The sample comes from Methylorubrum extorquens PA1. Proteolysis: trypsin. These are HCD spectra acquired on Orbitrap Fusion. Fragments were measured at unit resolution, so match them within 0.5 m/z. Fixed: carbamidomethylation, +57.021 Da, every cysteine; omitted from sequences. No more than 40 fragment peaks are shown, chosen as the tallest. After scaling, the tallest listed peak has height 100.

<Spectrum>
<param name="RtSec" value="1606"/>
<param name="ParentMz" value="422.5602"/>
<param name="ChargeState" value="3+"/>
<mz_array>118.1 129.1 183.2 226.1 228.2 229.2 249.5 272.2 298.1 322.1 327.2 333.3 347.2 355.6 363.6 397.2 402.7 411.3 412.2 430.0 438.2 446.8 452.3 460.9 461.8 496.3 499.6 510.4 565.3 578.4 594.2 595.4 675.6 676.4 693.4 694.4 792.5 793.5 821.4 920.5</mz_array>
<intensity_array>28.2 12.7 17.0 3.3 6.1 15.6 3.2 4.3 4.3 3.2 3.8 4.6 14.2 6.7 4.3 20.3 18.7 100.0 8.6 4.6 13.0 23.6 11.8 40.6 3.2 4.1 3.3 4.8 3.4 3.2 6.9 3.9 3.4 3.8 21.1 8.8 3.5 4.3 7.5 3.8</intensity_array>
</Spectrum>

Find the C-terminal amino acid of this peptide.
Valine, symbol V.

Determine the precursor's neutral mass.
Taking the proton mass 1.00728 off the m/z and then multiplying by 3 gives 1264.659 Da.

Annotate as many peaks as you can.
y1 at 118.1, b2 at 226.1, b5 at 594.2, b6 at 693.4, b6^2 at 347.2, b7 at 821.4, b7^2 at 411.3, b8 at 920.5, b8^2 at 460.9, b9^2 at 510.4, b4^2 or y2-H2O at 229.2, b7-NH3^2 or b7-H2O^2 at 402.7, b6 isotope at 694.4

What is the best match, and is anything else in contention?
KPACHVQVVEV [99%]

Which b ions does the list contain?
b2, b5, b6, b7, b8 and b9.